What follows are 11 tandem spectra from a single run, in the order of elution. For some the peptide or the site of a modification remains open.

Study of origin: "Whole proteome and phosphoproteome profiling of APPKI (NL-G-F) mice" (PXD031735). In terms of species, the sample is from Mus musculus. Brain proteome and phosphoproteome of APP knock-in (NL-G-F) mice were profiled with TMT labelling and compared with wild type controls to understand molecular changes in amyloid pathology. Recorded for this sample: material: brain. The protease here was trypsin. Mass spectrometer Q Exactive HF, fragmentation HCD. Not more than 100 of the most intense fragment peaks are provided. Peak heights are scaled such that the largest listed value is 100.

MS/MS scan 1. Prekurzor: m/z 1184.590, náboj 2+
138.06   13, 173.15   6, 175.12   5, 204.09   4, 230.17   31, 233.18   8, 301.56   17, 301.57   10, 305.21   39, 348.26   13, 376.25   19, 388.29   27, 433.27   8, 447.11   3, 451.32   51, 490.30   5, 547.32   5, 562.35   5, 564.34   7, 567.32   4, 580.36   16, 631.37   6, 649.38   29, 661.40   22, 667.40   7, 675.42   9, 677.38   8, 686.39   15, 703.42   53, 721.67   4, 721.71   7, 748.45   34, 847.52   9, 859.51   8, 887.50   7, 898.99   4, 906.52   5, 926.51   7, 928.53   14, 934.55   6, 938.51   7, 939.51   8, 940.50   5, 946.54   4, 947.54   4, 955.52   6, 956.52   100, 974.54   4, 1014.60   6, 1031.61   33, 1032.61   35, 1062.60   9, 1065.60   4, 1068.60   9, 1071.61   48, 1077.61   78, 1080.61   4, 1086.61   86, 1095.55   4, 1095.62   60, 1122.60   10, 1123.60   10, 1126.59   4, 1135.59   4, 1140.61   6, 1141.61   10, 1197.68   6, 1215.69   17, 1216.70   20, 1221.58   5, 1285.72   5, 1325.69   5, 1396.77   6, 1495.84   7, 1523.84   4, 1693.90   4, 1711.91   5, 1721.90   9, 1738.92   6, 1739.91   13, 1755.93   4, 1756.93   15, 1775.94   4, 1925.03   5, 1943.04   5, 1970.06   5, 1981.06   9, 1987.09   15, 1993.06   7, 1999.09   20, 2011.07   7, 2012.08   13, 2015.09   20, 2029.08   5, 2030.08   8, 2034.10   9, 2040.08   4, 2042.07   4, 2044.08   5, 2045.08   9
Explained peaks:
956.52  b8-H3PO4
703.42  b5
451.32  y1
305.21  whole tag
1032.61  y7-H3PO4 isotope
748.45  y4-H3PO4
1031.61  y7-H3PO4
649.38  y3-H3PO4
1216.70  y9-H3PO4 isotope
376.25  b1
1215.69  y9-H3PO4
580.36  y2
686.39  b5-NH3
348.26  a1
1141.61  b10-H3PO4 isotope
847.52  y5-H3PO4
675.42  a5
433.27  b2
859.51  a7
887.50  b7
1140.61  b10-H3PO4
934.55  y6-H3PO4
490.30  b3
562.35  y2-H2O
547.32  b4
567.32  internal-PSPSVV
First choice: [TMTpro]-AGGGRPSS[Phospho]PSPSVVS[Phospho]EK[TMTpro] via the M+1 peak
Conf.: highly likely, 85%
Not ruled out: [TMTpro]-AGGGRPSSPS[Phospho]PSVVS[Phospho]EK[TMTpro] via the M+1 peak [less likely, 15%]
The fragments leave the site open.
Mods: a TMTpro tag on the N-terminus, phosphorylation on S8, phosphorylation on S15 and a TMTpro tag on K17
Calculated monoisotopic mass: 2366.1530 Da
Bond coverage: 8 of 16
Taxon: Mus musculus
Residues whose order the peaks leave open: P6-S7, S8-S15

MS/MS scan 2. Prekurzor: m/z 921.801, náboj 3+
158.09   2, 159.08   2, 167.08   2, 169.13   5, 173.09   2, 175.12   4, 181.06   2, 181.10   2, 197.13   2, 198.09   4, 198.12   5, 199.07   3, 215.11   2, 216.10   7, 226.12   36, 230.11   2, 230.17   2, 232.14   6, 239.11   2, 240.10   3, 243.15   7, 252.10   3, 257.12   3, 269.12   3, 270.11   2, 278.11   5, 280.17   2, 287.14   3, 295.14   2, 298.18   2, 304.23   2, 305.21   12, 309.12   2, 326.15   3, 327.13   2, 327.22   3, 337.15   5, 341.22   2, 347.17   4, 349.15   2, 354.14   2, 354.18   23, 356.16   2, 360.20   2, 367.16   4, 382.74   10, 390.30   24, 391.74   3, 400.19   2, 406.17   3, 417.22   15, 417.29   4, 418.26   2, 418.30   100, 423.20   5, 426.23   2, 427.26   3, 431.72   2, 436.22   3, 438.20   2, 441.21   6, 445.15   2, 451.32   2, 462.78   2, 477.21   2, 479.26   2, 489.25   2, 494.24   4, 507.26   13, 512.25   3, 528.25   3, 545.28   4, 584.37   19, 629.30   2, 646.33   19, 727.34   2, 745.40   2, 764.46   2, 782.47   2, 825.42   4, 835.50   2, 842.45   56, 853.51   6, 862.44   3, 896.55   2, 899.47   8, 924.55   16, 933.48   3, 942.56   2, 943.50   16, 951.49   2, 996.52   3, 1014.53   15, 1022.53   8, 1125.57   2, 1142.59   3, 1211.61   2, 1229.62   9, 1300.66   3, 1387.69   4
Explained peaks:
418.30  b1
842.45  y8
226.12  internal-PQ
390.30  a1
354.18  internal-PQQ
646.33  y6
584.37  b3-H3PO4
924.55  b7-H3PO4
943.50  y9
1014.53  y10
417.22  y4
305.21  whole tag
1229.62  y12
1022.53  b7
216.10  internal-QS
232.14  y2
853.51  b6-H3PO4
441.21  internal-PQQS
169.13  internal-PV-CO
198.12  internal-PQ-CO
545.28  y5
175.12  y1
1387.69  y14
198.09  internal-QS-H2O
825.42  y8-NH3
287.14  internal-QSA
1300.66  y13
257.12  internal-QQ
1142.59  y11
933.48  b6-H2O
862.44  b5-H2O
528.25  y5-NH3
269.12  internal-QSA-H2O
512.25  internal-PQQSA
996.52  y10-H2O
1125.57  y11-NH3
745.40  y7
298.18  internal-TPV
158.09  y1-NH3
951.49  b6
197.13  internal-PV
400.19  y4-NH3
360.20  y3
230.11  internal-TQ
426.23  internal-PVTQ
782.47  b5-H3PO4
629.30  y6-NH3
215.11  y2-NH3
280.17  internal-TPV-H2O
1211.61  y12-H2O
173.09  internal-TA
159.08  internal-SA
First choice: [TMTpro]-LPS[Phospho]PTAAPQQSASQATPVTQGQGR via the M+1 peak
Conf.: almost certain, 99%
Mods: a TMTpro tag on the N-terminus and phosphorylation on S3
Calculated monoisotopic mass: 2761.3721 Da
Bond coverage: 17 of 23
Taxon: Mus musculus
Residues whose order the peaks leave open: P2-A6, P8-Q10

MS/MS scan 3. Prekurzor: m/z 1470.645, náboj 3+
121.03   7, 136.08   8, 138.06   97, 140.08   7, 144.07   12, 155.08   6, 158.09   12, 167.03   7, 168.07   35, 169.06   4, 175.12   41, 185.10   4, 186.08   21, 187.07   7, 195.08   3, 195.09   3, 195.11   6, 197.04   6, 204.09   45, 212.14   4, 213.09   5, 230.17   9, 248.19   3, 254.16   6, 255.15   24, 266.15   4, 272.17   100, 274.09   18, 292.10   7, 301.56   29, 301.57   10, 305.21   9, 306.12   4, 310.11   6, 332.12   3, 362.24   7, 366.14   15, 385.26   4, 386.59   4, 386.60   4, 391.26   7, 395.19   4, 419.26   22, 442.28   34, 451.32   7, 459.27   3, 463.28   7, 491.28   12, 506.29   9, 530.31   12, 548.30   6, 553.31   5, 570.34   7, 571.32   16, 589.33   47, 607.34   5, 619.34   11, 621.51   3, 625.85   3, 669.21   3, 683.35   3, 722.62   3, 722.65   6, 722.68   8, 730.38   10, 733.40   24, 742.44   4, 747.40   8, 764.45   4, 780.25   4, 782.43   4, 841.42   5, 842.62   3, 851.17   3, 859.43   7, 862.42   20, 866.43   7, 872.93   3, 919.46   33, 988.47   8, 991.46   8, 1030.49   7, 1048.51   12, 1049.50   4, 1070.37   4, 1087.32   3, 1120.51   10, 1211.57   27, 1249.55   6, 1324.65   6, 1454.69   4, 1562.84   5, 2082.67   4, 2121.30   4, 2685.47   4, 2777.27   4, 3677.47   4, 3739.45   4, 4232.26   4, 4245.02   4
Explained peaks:
589.33  b3-H2O
175.12  y1
419.26  b1
158.09  y1-NH3
530.31  y5
730.38  y7
305.21  whole tag
506.29  b2
988.47  y9
391.26  a1
859.43  y8
1562.84  y12
607.34  b3
841.42  y8-H2O
459.27  y4
First choice: [TMTpro]-NSTPS[Phospho]EPDS[Phospho]GQGPPAEEEEGEEEAAK[TMTpro]EEAEAQGVR via the M+1 peak
Conf.: more likely than not, 65%
Not ruled out: [TMTpro]-NST[Phospho]PS[Phospho]EPDSGQGPPAEEEEGEEEAAK[TMTpro]EEAEAQGVR via the M+1 peak [less likely, 10%]; [TMTpro]-NST[Phospho]PSEPDS[Phospho]GQGPPAEEEEGEEEAAK[TMTpro]EEAEAQGVR via the M+1 peak [less likely, 10%]
The fragments leave the site open.
Taxon: Mus musculus

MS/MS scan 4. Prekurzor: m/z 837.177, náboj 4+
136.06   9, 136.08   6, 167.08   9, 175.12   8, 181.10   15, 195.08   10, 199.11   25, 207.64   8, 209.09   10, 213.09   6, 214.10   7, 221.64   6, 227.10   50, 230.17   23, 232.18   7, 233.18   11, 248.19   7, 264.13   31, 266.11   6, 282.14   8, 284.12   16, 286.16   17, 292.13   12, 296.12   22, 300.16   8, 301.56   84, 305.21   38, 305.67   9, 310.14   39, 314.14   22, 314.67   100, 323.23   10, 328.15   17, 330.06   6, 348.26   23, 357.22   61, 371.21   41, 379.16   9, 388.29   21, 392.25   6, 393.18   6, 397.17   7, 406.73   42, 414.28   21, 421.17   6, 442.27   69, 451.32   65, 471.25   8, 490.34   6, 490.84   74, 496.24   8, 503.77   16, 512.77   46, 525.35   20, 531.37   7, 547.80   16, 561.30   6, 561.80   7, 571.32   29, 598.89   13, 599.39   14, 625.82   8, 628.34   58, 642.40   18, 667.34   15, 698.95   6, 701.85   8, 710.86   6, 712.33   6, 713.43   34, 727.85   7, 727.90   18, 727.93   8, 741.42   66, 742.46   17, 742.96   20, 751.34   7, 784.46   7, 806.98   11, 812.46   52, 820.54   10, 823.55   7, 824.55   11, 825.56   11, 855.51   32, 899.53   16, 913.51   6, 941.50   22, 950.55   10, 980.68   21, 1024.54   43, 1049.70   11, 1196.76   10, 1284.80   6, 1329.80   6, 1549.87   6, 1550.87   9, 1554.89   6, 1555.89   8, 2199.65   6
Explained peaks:
314.67  b3++
490.84  y3++
442.27  b1
741.42  b4
451.32  y1
628.34  b3
812.46  b5
227.10  internal-PE
512.77  b7-H3PO4++
1024.54  b7-H3PO4
406.73  b5++
371.21  b4++
310.14  internal-PET-H2O
305.21  whole tag
713.43  a4
855.51  y10-H3PO4++
571.32  b2
199.11  internal-PE-CO
296.12  internal-SPE-H2O
941.50  b6
314.14  internal-SPE
414.28  a1
980.68  y3
525.35  y4-H3PO4++
742.96  y8-H3PO4++ isotope
642.40  y6-H3PO4++
286.16  b2++
742.46  y8-H3PO4++
328.15  internal-PET
599.39  y5-H3PO4++ isotope
598.89  y5-H3PO4++
1049.70  y4-H3PO4
806.98  y9-H3PO4++
209.09  internal-PE-H2O
1196.76  y5-H3PO4
305.67  b3-H2O++
625.82  b9-H3PO4++
282.14  internal-EGL-H2O
471.25  b6++
300.16  internal-EGL
561.80  b8-H3PO4++ isotope
784.46  a5
561.30  b8-H3PO4++
221.64  b1++
913.51  a6
698.95  y7-H3PO4++
First choice: [TMTpro]-HEGLAET[Phospho]PETSPESLSFS[Phospho]PK[TMTpro]K[TMTpro] via the M+2 peak
Conf.: highly likely, 95%
Mods: a TMTpro tag on the N-terminus, phosphorylation on T7, phosphorylation on S18, a TMTpro tag on K20 and a TMTpro tag on K21
Calculated monoisotopic mass: 3342.6608 Da
Bond coverage: 8 of 20
Taxon: Mus musculus
Residues whose order the peaks leave open: T7-S18, P19-K20

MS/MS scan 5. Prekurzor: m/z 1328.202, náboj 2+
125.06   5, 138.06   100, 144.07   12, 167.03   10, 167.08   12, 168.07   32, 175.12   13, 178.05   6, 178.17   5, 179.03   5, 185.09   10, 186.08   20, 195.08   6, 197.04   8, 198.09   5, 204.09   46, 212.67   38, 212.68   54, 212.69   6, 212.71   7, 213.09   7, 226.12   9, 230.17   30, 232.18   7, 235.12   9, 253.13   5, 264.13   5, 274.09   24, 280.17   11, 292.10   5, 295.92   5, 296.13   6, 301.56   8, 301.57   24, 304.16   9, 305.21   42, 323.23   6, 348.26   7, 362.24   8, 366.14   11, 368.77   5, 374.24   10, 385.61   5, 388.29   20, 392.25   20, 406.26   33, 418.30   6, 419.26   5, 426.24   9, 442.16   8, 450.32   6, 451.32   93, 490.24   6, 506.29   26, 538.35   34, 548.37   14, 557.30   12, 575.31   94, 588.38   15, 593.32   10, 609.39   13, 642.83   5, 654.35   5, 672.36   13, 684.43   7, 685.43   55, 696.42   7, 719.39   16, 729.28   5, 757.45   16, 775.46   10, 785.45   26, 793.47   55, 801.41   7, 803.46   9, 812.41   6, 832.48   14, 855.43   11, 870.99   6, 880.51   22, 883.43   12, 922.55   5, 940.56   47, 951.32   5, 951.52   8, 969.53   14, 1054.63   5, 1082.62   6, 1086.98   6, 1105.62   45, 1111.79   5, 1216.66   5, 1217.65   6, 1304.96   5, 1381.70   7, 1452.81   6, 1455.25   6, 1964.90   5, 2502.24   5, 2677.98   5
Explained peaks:
575.31  b3-H2O
451.32  y1
793.47  y5
1105.62  y8
305.21  whole tag
538.35  y2
506.29  b2
785.45  b5-H2O
880.51  y6
392.25  b1
969.53  b7-H3PO4
672.36  b4-H2O
609.39  y3
593.32  b3
775.46  y5-H2O
803.46  b5
696.42  y4
1082.62  b8-H3PO4
1452.81  b11-H3PO4
1216.66  y9-H2O
First choice: [TMTpro]-SNSPLPS[Phospho]IQLQ[Deamidated]PQSPSASK[TMTpro]
Conf.: about even, 40%
Not ruled out: [TMTpro]-SNS[Phospho]PLPSIQLQPQSPSASK[TMTpro] via the M+1 peak [less likely, 30%]; [TMTpro]-SNSPLPS[Phospho]IQ[Deamidated]LQPQSPSASK[TMTpro] [less likely, 15%]; something else [less likely, 15%]
Taxon: Mus musculus

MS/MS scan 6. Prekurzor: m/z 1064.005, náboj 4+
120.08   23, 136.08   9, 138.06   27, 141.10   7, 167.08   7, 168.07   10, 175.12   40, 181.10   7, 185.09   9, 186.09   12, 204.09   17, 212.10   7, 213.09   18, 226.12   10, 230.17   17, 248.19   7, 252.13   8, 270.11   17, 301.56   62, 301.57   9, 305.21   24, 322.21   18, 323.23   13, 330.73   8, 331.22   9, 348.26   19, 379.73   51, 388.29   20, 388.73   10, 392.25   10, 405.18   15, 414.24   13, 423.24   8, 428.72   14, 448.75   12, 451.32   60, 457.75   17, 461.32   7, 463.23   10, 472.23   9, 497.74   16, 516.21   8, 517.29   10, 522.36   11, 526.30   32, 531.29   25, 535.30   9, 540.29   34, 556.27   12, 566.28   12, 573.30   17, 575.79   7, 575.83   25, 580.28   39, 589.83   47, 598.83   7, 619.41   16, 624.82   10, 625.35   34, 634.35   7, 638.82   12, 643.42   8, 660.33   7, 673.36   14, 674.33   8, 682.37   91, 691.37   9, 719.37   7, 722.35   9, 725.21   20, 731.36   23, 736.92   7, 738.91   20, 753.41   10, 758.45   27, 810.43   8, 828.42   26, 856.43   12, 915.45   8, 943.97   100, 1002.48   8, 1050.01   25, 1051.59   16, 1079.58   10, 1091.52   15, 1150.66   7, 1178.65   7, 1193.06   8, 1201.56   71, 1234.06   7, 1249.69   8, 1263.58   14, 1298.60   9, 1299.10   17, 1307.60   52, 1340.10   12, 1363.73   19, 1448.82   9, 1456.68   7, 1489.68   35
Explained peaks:
943.97  y18++
682.37  b10-H3PO4++
379.73  b4-H3PO4++
589.83  b8-H3PO4++
175.12  y1
580.28  b7-H2O++
1489.68  y15
540.29  b7-H3PO4++
625.35  b9-H3PO4++
758.45  b4-H3PO4
828.42  y8
1050.01  y20++
305.21  whole tag
120.08  immonium F
738.91  b11-H3PO4++
1363.73  b10-H3PO4
322.21  b3-H3PO4++
213.09  internal-PN[Deamidated]
270.11  internal-PN[Deamidated]G
573.30  y5
428.72  b4++
1263.58  y13
638.82  b8++
856.43  b4
556.27  y5-NH3
186.09  internal-AN
1079.58  b7-H3PO4
463.23  b5-H2O++
472.23  b5++
722.35  b10-H2O++
136.08  immonium Y
185.09  internal-SP
1002.48  y10
423.24  b5-H3PO4++
674.33  b9++
643.42  b3-H3PO4
915.45  y9
1249.69  b9-H3PO4
660.33  y6
461.32  b1
167.08  internal-SP-H2O
1178.65  b8-H3PO4
First choice: [TMTpro]-RLS[Phospho]DSSFVANLPN[Deamidated]GYM[Oxidation]PDLQRPESSSSSPASPATER via the M+1 peak
Conf.: more likely than not, 75%
Not ruled out: [TMTpro]-RLS[Phospho]DSSFVANLPNGYM[Oxidation]PDLQRPESSSSSPASPATER via the M+2 peak [less likely, 15%]
The extra dalton could be deamidation or an isotope peak.
Taxon: Mus musculus

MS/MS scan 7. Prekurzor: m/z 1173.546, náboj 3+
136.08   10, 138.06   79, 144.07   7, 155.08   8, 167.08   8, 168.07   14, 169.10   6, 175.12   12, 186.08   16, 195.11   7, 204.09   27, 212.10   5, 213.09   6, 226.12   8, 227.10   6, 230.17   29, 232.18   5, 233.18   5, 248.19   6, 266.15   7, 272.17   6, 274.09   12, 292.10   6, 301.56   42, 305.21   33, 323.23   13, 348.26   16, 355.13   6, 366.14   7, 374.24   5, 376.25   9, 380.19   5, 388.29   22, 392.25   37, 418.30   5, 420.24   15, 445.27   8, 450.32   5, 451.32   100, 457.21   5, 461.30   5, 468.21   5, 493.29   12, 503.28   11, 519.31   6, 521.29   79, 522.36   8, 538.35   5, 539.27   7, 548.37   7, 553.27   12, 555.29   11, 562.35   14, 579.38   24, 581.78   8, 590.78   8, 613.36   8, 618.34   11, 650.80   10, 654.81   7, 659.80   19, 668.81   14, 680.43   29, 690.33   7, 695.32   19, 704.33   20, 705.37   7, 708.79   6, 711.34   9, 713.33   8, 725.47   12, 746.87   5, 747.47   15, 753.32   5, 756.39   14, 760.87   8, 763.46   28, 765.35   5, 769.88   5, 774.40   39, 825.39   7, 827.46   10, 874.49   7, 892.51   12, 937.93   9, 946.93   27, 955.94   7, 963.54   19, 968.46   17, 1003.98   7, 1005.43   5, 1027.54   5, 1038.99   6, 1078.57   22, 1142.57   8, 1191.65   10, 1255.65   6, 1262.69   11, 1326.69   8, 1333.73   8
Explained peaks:
451.32  y1
521.29  b2
774.40  b5-H3PO4
392.25  b1
305.21  whole tag
680.43  y3
763.46  y4-CH4SO
579.38  y2
1078.57  y7-CH4SO
963.54  y6-CH4SO
562.35  y2-NH3
493.29  a2
892.51  y5-CH4SO
1262.69  y9-CH4SO
618.34  b3
503.28  b2-H2O
1191.65  y8-CH4SO
827.46  y4
590.78  b9-H3PO4++
1333.73  y10-CH4SO
713.33  b12-H3PO4++
1326.69  y9
1142.57  y7
955.94  b16-H3PO4++
705.37  b4
1255.65  y8
769.88  b13-H3PO4++
1027.54  y6
753.32  b12-H2O++
First choice: [TMTpro]-SEPSS[Phospho]PDHGSSAIEQDLAALDAEM[Oxidation]TQK[TMTpro]
Conf.: highly likely, 90%
Mods: a TMTpro tag on the N-terminus, phosphorylation on S5, oxidation on M24 and a TMTpro tag on K27
Calculated monoisotopic mass: 3517.6417 Da
Bond coverage: 12 of 26
Residues whose order the peaks leave open: S5-A18, A22-E23

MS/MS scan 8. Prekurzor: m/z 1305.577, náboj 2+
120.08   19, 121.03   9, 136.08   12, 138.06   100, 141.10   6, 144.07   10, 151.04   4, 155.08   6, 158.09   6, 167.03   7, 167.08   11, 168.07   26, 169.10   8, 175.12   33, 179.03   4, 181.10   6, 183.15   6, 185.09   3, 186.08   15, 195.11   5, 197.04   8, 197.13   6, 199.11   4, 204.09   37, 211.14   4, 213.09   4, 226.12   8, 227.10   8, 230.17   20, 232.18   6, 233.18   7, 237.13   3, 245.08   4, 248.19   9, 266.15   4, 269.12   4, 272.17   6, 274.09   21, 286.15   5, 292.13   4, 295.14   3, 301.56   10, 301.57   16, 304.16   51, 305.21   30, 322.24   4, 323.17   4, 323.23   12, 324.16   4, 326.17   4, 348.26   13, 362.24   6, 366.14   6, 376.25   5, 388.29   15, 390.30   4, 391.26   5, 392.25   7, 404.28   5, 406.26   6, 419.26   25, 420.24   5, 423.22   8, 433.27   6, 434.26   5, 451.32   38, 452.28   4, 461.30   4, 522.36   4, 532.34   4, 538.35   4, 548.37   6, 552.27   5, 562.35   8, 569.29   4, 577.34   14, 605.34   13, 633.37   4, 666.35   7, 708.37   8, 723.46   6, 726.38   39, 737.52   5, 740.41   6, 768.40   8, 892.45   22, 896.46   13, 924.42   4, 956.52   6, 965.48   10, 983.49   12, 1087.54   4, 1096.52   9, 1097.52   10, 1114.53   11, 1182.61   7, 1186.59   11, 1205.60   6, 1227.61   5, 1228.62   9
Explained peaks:
304.16  y2
726.38  y6
175.12  y1
305.21  whole tag
419.26  b1
892.45  y8-H3PO4
577.34  a2
896.46  b4
605.34  b2
136.08  immonium Y
983.49  b5
1114.53  b6
965.48  b5-H2O
1097.52  b6-H2O isotope
1228.62  b7 isotope
1096.52  b6-H2O
768.40  b3
423.22  internal-PPLD
708.37  y6-H2O
158.09  y1-NH3
740.41  a3
1227.61  b7
286.15  y2-H2O
391.26  a1
552.27  internal-PPLDE
326.17  internal-PLD
First choice: [TMTpro]-NWYQSMIPQS[Phospho]PS[Phospho]PPLDER via the M+1 peak
Conf.: highly likely, 95%
Mods: a TMTpro tag on the N-terminus, phosphorylation on S10 and phosphorylation on S12
Calculated monoisotopic mass: 2608.1395 Da
Bond coverage: 10 of 17
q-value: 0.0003
Taxon: Mus musculus
Residues whose order the peaks leave open: P8-S12, P13-D16

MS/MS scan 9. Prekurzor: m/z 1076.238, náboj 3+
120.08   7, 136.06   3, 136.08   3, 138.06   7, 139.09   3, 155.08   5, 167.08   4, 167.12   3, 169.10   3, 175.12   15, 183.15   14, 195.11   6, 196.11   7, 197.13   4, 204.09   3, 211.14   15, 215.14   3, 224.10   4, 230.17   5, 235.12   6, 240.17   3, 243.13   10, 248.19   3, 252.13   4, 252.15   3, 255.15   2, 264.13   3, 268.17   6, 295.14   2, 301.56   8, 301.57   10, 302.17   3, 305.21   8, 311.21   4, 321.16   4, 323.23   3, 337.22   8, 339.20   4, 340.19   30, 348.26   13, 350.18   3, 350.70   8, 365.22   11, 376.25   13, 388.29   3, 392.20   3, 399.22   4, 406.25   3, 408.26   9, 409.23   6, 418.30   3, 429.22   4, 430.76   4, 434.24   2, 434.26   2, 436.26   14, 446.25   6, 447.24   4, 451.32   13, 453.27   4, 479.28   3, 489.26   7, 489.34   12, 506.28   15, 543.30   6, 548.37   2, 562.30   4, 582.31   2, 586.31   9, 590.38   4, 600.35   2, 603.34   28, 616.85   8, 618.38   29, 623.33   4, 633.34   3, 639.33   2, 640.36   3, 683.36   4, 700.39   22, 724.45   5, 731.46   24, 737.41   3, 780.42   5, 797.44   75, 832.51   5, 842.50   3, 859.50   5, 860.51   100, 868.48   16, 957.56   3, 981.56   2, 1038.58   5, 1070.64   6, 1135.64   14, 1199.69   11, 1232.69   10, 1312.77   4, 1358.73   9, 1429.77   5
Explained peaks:
860.51  b5
797.44  y7
340.19  internal-LEP
618.38  b3
603.34  y5
731.46  b4
700.39  y6
868.48  y8
506.28  y4
175.12  y1
211.14  internal-PL
1135.64  y11
183.15  internal-PL-CO
436.26  internal-PPGLA
376.25  b1
348.26  a1
489.34  b2
365.22  internal-PPGL
1199.69  b8
1232.69  y12
243.13  internal-LE
1358.73  y14-H3PO4
586.31  y5-NH3
350.70  y6++
305.21  whole tag
616.85  y12++
489.26  y4-NH3
195.11  internal-PP
235.12  internal-PH
1070.64  b7
268.17  internal-PGL
409.23  y3
1429.77  y15-H3PO4
1038.58  y10
832.51  a5
780.42  y7-NH3
155.08  internal-PG
453.27  internal-LEPL
252.13  internal-PPG
339.20  internal-PGLA
399.22  y7++
429.22  internal-PPPH
683.36  y6-NH3
590.38  a3
1312.77  b9
623.33  internal-PPPPPH
842.50  b5-H2O
215.14  internal-LE-CO
167.12  internal-PP-CO
957.56  b6
169.10  internal-AP
302.17  y5++
392.20  y3-NH3
582.31  internal-PLELE
981.56  y9
639.33  internal-PLELEG
First choice: [TMTpro]-ALELEPLELEGSLAGS[Phospho]PPGLAPPPPPHR via the M+1 peak
Conf.: almost certain, 99%
Mods: a TMTpro tag on the N-terminus and phosphorylation on S16
Calculated monoisotopic mass: 3224.6807 Da
Bond coverage: 20 of 27
Taxon: Mus musculus
Residues whose order the peaks leave open: E10-S16, P26-H27

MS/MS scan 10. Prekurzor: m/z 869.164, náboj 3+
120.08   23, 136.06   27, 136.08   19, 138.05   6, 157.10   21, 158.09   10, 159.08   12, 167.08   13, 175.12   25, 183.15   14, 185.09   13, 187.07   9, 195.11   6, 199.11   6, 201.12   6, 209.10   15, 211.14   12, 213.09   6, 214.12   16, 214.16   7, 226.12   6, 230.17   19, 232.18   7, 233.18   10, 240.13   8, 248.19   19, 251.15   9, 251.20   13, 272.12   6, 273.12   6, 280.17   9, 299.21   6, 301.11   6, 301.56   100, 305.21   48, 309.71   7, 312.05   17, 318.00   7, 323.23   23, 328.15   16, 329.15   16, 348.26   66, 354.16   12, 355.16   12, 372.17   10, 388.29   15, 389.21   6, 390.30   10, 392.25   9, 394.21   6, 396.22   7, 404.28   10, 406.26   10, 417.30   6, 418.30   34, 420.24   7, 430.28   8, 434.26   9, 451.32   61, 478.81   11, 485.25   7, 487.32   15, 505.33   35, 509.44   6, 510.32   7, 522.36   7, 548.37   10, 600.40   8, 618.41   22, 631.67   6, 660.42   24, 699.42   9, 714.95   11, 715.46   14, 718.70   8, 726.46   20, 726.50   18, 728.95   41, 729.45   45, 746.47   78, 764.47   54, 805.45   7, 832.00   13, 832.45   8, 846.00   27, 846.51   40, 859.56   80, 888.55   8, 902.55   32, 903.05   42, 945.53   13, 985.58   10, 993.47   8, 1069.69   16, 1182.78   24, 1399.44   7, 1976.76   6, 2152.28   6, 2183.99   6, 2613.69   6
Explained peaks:
859.56  b5
746.47  b4
764.47  b11++
305.21  whole tag
729.45  b4-NH3
903.05  b13++ isotope
728.95  b10++
846.51  b12++ isotope
505.33  b2
418.30  b1
902.55  b13++
846.00  b12++
660.42  b9++
1182.78  b8
618.41  b3
136.08  immonium Y
214.12  internal-GGV
1069.69  b7
329.15  internal-GGVD
487.32  b2-H2O
159.08  y2-H2O
985.58  b15-H2O++
390.30  a1
372.17  internal-HAY
600.40  b3-H2O
485.25  internal-HAYL
272.12  internal-GVD
First choice: [TMTpro]-LSLQLPILHHAYLPSIGGVDAS
Conf.: almost certain, 99%
Mods: a TMTpro tag on the N-terminus
Calculated monoisotopic mass: 2604.4600 Da
Bond coverage: 12 of 21
Taxon: Mus musculus
Residues whose order the peaks leave open: P6-I7, P14-S22

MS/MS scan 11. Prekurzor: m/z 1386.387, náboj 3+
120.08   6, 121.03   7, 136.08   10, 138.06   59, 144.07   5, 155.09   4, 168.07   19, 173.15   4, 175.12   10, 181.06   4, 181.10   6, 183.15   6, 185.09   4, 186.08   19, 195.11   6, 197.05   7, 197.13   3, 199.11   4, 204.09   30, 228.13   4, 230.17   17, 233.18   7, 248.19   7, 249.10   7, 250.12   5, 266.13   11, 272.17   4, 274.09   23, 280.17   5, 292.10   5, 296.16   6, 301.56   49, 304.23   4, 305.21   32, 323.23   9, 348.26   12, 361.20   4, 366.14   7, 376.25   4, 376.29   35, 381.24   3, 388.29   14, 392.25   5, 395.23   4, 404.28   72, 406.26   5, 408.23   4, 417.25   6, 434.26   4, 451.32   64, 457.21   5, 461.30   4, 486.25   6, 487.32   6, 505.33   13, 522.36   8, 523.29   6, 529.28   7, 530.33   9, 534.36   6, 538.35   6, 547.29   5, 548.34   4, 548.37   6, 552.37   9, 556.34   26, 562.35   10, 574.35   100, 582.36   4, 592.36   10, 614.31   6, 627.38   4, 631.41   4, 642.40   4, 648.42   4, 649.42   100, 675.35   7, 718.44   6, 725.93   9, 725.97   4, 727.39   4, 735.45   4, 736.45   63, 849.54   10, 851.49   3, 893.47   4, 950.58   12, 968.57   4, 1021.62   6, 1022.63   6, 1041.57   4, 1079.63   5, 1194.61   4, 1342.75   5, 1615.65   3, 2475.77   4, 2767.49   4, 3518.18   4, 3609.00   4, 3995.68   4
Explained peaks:
649.42  y3
574.35  b3-H2O
404.28  b1
451.32  y1
736.45  y4
376.29  a1
305.21  whole tag
505.33  b2
950.58  y6
266.13  internal-HQ
592.36  b3
849.54  y5
136.08  immonium Y
552.37  y2
181.10  internal-PT-H2O
1022.63  y7 isotope
1021.62  y7
534.36  y2-H2O
195.11  internal-PP
487.32  b2-H2O
718.44  y4-H2O
1342.75  y10
1194.61  b8
185.09  internal-SP
228.13  internal-VQ
631.41  y3-H2O
199.11  internal-PT
968.57  b7-H3PO4
First choice: [TMTpro]-VTSPPT[Phospho]VQSTISSS[Phospho]PIHQLSSTIGTYATLSPTK[TMTpro] via the M+2 peak
Conf.: less likely, 15%
Not ruled out: [TMTpro]-VTSPPT[Phospho]VQSTISSSPIHQLSS[Phospho]TIGTYATLSPTK[TMTpro] via the M+2 peak [less likely, 10%]; [TMTpro]-VTSPPT[Phospho]VQSTISSSPIHQLS[Phospho]STIGTYATLSPTK[TMTpro] via the M+2 peak [less likely, 10%]; [TMTpro]-VTSPPT[Phospho]VQSTISSSPIHQLSST[Phospho]IGTYATLSPTK[TMTpro] via the M+2 peak [less likely, 5%]; something else [about even, 60%]
The fragments leave the site open.